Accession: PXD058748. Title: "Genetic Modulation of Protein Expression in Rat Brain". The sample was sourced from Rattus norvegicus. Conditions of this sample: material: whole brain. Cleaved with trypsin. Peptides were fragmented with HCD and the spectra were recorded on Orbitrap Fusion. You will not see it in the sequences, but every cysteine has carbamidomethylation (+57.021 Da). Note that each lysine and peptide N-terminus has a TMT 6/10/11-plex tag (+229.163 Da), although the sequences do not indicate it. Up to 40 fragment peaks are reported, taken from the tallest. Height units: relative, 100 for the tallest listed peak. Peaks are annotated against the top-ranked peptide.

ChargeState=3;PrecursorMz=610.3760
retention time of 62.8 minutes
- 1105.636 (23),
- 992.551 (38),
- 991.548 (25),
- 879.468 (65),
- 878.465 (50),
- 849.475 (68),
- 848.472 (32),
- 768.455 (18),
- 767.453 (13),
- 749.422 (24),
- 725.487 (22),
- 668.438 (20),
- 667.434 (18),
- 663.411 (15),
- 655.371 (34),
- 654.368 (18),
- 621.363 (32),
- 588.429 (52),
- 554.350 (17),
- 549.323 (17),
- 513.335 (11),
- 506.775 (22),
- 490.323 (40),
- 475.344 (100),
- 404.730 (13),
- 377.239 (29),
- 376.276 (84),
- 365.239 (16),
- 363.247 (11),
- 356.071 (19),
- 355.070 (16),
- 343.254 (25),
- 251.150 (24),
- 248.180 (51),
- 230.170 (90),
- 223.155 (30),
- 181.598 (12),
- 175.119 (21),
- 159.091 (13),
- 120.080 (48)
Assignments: 376.28 (y1 +K); 475.34 (y2 +V); 588.43 (y3 +I); 725.49 (y4 +H); 363.25 (y4^2+); 377.24 (b1 +F); 490.32 (b2 +I); 621.36 (b3 +M); 749.42 (b4 +Q); 878.47 (b5 +E); 991.55 (b6 +L); 223.16 (internal LH-CO); 251.15 (internal LH); 120.08 (immonium F); 230.17 (intact tag)
Interpretation: FIMQELLHIVK
Certainty: 0.99
Modified residues: only the fixed ones
Molecular formula: C81[13C]8H147N17[15N]2O19S
Intensity explained: 52%
Bond coverage: 10 of 10
Neutral mass: 1828.106 Da